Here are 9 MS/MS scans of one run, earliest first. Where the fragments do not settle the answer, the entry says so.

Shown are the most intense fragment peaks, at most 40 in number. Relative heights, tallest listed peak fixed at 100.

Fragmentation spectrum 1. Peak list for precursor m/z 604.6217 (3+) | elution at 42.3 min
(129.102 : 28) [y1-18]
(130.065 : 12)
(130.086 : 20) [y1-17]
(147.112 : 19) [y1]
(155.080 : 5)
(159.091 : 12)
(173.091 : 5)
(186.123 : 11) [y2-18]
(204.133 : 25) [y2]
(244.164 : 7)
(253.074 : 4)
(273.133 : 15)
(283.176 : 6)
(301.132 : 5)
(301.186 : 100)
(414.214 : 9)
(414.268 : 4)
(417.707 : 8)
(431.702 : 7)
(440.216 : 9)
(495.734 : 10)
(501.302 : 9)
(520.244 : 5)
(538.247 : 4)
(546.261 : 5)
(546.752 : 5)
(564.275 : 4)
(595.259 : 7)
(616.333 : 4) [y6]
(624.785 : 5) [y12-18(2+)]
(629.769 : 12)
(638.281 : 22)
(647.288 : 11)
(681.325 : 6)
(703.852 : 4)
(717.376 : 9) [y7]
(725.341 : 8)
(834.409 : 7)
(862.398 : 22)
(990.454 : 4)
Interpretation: LTSSPGYDAEATISPDGK isolated at M+3
Estimated confidence: possible

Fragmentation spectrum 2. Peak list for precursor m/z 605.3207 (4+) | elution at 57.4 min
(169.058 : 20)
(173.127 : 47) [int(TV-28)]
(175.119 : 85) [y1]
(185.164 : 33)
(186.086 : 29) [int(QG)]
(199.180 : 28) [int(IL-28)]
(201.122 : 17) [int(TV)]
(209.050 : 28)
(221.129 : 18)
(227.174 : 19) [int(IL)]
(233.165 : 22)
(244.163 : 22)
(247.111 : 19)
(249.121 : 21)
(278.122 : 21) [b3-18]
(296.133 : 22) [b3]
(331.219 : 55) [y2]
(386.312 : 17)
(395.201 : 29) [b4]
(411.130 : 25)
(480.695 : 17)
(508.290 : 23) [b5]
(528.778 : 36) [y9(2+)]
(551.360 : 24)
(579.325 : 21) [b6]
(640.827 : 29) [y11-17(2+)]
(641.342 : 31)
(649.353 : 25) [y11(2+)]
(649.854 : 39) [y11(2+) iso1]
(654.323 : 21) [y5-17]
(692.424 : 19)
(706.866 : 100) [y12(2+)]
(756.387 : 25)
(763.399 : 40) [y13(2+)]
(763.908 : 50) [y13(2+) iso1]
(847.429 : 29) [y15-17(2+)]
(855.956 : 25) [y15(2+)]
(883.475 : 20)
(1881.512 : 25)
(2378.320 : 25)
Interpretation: GHTVIAQGQIDQILNASPQDRR isolated at M+1
Estimated confidence: confident
Backbone bonds with an ion: 11 of 21; Protein: Chromosome partition protein Smc (smc, A0A0K2G869)

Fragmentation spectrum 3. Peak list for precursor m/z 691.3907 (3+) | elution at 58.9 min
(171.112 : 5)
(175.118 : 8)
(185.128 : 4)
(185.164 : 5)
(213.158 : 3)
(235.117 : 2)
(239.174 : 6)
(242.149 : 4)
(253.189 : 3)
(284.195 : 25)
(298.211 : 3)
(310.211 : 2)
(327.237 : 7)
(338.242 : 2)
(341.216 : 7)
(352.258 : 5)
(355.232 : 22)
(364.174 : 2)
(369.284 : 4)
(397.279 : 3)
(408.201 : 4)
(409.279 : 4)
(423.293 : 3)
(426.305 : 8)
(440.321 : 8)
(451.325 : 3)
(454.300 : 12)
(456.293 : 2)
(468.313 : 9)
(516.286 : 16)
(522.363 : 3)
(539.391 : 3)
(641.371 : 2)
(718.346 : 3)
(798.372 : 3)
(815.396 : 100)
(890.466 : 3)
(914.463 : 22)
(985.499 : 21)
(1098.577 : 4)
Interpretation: no peptide assigned

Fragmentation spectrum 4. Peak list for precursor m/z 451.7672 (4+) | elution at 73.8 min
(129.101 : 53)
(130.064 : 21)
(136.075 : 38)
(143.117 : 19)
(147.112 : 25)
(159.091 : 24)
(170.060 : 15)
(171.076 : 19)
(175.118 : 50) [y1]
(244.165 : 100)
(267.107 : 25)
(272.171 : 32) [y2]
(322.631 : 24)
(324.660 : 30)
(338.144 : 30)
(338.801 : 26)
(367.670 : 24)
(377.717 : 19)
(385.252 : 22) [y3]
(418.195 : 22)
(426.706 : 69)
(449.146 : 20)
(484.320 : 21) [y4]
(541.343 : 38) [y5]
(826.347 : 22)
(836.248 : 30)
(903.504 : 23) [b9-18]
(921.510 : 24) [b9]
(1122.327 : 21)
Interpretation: GPADIRPITIEVGVLPR isolated at M+1
Estimated confidence: probable
Backbone bonds with an ion: 6 of 16; Protein: Polyribonucleotide nucleotidyltransferase (pnp, A0A0K2GJQ2)

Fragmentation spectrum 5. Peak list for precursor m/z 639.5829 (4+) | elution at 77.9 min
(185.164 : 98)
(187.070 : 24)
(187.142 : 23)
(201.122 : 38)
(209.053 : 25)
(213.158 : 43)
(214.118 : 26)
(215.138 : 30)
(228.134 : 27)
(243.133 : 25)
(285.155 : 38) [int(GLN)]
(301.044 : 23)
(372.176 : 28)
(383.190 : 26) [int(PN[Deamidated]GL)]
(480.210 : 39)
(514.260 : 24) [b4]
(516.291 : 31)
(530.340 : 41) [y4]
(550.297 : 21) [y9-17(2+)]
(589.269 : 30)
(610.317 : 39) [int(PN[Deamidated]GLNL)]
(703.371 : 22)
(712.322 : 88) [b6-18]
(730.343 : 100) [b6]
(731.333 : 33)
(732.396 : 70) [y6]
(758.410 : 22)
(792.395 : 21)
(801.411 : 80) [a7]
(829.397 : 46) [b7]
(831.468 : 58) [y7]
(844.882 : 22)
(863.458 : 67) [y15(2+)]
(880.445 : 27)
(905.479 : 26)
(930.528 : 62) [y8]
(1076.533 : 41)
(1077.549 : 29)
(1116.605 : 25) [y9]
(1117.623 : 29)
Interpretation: IREDESVPN[Deamidated]GLNLWVVSDNLRK isolated at M+1
Estimated confidence: likely
Alternative assignments: IREDESVPNGLN[Deamidated]LWVVSDNLRK isolated at M+1 (unlikely)
Protein: Aspartate-semialdehyde dehydrogenase (asd, A0A0K2G9M1)

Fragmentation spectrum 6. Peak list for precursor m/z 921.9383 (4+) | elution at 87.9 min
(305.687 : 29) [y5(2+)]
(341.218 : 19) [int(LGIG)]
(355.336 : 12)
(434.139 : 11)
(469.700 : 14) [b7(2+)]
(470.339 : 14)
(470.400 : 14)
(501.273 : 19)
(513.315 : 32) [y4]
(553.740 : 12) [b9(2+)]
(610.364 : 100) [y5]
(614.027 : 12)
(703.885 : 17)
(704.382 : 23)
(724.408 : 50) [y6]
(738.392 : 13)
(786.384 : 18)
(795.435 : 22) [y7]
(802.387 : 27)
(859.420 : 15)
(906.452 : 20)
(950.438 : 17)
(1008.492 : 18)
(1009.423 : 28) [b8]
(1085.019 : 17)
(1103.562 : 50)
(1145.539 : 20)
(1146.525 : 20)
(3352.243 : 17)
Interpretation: EYHHGWQAPLGIGNPSFFESYDEVQANPPIQR isolated at M+1
Estimated confidence: possible

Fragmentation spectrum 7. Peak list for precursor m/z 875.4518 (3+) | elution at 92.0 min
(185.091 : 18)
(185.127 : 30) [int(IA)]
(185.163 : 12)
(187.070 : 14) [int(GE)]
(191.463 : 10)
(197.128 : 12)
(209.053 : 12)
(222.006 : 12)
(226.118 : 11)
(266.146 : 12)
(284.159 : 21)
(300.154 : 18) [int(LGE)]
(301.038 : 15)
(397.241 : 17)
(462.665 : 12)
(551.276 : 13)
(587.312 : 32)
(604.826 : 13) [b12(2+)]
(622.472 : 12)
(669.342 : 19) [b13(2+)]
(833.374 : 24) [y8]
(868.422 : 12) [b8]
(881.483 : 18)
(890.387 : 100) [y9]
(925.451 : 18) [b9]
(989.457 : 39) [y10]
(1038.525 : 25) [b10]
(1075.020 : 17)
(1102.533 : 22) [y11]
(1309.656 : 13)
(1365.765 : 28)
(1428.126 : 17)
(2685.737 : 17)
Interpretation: NPTHLYAAGLLGEIALVGGDQASAER isolated at M+1
Estimated confidence: probable
Backbone bonds with an ion: 9 of 25; Protein: Uncharacterized protein (NITMOv2_4765, A0A0K2GJV5)

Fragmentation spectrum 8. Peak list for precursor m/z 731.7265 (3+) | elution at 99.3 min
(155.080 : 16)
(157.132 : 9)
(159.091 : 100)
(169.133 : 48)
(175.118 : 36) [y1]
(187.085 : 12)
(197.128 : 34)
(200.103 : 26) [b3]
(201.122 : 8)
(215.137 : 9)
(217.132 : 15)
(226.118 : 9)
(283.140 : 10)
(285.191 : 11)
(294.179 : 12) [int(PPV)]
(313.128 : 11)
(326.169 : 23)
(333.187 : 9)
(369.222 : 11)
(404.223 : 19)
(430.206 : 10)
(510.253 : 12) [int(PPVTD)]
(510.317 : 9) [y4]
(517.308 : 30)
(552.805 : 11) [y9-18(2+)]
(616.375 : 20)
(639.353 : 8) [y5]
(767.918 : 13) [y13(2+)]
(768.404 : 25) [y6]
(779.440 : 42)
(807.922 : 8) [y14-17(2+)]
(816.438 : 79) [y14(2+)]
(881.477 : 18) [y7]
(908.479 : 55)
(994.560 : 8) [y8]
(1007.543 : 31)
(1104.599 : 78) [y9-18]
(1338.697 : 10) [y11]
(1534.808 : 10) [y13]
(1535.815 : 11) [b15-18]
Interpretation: AGALTFPPVTDQLLEEVVHR isolated at M+1
Estimated confidence: confident
Backbone bonds with an ion: 10 of 19; Protein: DNA polymerase, beta domain protein region (NITMOv2_1939, A0A0K2GBN1)

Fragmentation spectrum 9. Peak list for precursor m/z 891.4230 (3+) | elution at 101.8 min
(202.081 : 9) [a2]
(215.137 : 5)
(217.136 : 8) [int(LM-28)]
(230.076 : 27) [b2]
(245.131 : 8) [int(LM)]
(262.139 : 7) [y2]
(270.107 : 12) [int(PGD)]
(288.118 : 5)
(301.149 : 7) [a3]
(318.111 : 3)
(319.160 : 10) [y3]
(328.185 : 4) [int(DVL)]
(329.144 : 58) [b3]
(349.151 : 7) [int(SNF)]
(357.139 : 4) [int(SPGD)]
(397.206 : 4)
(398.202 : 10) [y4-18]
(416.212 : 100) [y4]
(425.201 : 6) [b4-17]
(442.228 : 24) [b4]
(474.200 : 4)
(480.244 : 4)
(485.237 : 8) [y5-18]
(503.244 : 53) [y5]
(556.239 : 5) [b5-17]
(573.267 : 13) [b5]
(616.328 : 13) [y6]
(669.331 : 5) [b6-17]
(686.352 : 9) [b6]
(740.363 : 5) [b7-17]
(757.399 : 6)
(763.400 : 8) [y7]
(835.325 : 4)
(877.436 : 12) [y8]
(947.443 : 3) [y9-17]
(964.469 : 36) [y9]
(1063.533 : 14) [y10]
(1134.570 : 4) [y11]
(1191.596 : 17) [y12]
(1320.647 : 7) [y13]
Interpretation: NDVLMLASSGTGGM[Oxidation]EGAVSNFLSPGDK isolated at M+2
Estimated confidence: probable
Backbone bonds with an ion: 17 of 26; Protein: Serine-glyoxylate transaminase (sgaA, A0A0K2GGS4)

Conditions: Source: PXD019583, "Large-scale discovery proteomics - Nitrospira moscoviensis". Organism: Nitrospira moscoviensis. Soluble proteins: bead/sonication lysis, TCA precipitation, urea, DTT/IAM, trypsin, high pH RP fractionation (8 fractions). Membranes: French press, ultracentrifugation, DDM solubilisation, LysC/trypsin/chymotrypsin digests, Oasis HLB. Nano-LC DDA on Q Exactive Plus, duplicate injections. The sample: run type: fraction series; strain: M-1; genome: NZ_CP011801.1; material: cells; medium: NOB mineral salts medium with nitrite; setting: membrane bioreactor, steady state; extract: soluble protein fraction, high pH reversed-phase fractionated; fraction: high pH fraction 6. The digest was prepared with trypsin.